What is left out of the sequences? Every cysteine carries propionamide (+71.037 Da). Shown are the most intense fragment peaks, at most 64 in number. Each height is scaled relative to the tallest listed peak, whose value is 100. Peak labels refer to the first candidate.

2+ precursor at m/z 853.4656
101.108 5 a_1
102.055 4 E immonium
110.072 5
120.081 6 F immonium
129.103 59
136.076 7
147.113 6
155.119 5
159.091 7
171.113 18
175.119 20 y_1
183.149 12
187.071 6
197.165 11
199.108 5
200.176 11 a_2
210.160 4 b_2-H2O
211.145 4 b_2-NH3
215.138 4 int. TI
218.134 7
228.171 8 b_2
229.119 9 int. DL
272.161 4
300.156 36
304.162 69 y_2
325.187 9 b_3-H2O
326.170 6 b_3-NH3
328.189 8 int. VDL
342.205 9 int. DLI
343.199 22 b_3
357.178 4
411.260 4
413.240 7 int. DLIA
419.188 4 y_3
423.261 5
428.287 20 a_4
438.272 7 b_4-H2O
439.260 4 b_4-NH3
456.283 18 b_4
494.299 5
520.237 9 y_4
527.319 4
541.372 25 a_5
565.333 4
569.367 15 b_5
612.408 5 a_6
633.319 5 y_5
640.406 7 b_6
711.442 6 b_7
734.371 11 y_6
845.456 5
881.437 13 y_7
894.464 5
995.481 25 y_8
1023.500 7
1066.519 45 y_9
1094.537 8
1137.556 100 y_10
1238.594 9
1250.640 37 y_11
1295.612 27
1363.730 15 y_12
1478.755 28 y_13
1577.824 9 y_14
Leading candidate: KVDLIAANFTITDER 99%
Chemical formula: C75H124N20O25; Calculated monoisotopic mass: 1704.9046 Da; Precursor mass error: +7.0 ppm; Explained intensity: 69%; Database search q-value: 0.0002; Stretches of unproven order: none

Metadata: The protease here was trypsin. Mass spectrometer used: Q Exactive.